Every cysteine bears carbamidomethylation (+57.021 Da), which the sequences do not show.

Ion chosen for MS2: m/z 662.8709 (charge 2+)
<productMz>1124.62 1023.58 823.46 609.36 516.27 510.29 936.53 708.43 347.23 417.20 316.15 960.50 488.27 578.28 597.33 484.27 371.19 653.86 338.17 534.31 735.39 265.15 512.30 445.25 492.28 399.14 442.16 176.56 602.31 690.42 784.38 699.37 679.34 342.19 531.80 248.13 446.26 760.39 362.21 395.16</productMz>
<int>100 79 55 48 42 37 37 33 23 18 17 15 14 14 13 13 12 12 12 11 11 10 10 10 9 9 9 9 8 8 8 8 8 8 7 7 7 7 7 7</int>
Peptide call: TVTSLDVVYSLK (confident, 99%)
Mods: none
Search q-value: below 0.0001
Protein: Histone H4 (hhf1, P09322)
Protein positions: 81-92
Organism: Schizosaccharomyces pombe
Interpreted peaks:
y3+ 347.23
y4+ 510.29
y5+ 609.36
y6+ 708.43
y7+ 823.46
y8+ 936.53
y9+ 1023.58
y10+ 1124.62
y4-H2O+ 492.28
y6-H2O+ 690.42
b4-H2O+ 371.19
b5-H2O+ 484.27
b9-H2O+ 960.50
p-H2O++ 653.86
SLD internal 316.15
VVY internal 362.21

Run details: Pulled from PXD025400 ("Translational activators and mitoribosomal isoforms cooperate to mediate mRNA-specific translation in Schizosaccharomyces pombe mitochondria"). Species: Schizosaccharomyces pombe 927. Conditions of this sample: material: mitochondria; extract: anti-cMyc immunoprecipitate. Digest: trypsin. Recorded on timsTOF Pro.